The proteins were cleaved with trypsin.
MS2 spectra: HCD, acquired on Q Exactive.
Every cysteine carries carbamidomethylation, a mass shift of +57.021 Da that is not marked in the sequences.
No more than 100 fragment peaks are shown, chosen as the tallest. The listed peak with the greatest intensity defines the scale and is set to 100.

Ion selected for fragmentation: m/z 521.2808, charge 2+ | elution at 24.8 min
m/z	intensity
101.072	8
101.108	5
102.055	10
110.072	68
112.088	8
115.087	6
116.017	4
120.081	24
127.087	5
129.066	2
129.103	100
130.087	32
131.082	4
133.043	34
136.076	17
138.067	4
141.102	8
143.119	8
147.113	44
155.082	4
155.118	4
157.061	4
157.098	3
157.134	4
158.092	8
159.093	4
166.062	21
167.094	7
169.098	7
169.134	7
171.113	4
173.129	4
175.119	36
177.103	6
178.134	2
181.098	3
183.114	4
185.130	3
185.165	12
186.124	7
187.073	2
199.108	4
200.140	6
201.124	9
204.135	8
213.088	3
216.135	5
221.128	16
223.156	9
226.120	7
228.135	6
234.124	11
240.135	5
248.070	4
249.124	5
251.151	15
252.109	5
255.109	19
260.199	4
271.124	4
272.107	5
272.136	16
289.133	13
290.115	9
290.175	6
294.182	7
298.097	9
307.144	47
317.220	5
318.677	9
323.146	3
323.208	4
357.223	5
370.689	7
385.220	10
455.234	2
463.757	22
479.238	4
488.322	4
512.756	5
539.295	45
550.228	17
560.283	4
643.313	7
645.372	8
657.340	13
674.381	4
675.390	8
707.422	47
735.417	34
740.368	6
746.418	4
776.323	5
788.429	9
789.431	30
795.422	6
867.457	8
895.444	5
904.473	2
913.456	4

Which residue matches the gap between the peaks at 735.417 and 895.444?
The step is 160.027; cysteine (C) with carbamidomethylation has residue mass 160.031 and matches it.

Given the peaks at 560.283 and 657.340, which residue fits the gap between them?
The observed gap, 97.057, agrees with the residue mass of proline (P), 97.053.

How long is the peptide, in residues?
9 residues.

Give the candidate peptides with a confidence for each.
DRIPGPVCK, 99%

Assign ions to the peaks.
101.108 imm. K
112.088 imm. R-NH3
129.103 y1-H2O+
130.087 y1-NH3+
133.043 imm. C(cam)
147.113 y1+
255.109 b2-NH3+
272.136 b2+
289.133 y2-H2O+
290.115 y2-NH3+
307.144 y2+
318.677 b6++
357.223 a3+
385.220 b3+
539.295 b5+
560.283 y5+
657.340 y6+
707.422 a7+
735.417 b7+
867.457 a8+
895.444 b8+